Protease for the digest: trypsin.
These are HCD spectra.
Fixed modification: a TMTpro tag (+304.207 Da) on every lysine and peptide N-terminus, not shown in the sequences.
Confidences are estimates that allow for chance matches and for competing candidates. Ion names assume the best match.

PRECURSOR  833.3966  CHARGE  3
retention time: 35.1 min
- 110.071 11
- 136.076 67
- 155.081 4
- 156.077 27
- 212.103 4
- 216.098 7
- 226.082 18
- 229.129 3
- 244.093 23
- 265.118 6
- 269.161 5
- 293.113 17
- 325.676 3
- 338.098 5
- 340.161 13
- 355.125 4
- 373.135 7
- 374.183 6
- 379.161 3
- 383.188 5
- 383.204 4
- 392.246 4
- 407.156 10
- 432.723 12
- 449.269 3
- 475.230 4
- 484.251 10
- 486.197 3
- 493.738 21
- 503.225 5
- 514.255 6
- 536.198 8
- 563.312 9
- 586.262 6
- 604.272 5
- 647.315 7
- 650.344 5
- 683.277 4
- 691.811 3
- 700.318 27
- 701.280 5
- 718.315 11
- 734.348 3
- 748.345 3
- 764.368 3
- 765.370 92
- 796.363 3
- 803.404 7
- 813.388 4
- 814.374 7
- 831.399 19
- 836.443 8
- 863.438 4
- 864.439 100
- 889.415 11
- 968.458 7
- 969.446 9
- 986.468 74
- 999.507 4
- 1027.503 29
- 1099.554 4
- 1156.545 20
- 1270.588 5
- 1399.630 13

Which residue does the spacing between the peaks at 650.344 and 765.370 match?
The observed gap, 115.026, agrees with the residue mass of aspartate (D), 115.027.

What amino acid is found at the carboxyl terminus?
Histidine, i.e. H.

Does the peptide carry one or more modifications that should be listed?
None.

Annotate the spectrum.
* 110.071 = H immonium
* 136.076 = Y immonium
* 155.081 = PG internal
* 156.077 = y1
* 212.103 = PGG internal
* 216.098 = TN internal
* 226.082 = EN-H2O internal
* 244.093 = EN internal
* 265.118 = YT internal
* 269.161 = y2
* 293.113 = YE internal
* 340.161 = PGGQ internal
* 355.125 = ENE-H2O internal
* 373.135 = ENE internal
* 379.161 = YTN internal
* 383.204 = y3
* 392.246 = b1
* 407.156 = YEN internal
* 449.269 = b2
* 484.251 = y4
* 493.738 = y9^2+
* 503.225 = PGGQY internal
* 536.198 = YENE internal
* 563.312 = b3
* 604.272 = PGGQYT internal
* 647.315 = y5
* 650.344 = b4
* 748.345 = b5-NH3
* 765.370 = b5
* 836.443 = a6
* 864.439 = b6
* 889.415 = y8
* 969.446 = y9-NH3
* 986.468 = y9
* 999.507 = a7
* 1027.503 = b7
* 1099.554 = y10
* 1156.545 = b8
* 1270.588 = b9
* 1399.630 = b10

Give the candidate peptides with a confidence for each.
SGNSDVYENEIPGGQYTNLH, probability 0.99

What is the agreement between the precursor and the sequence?
theoretical_mz=833.3967; error=-0.1 ppm.

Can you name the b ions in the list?
b1, b2, b3, b4, b5, b6, b7, b8, b9 and b10.

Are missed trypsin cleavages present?
No, none.

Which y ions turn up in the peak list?
y1, y2, y3, y4, y5, y8, y9 and y10.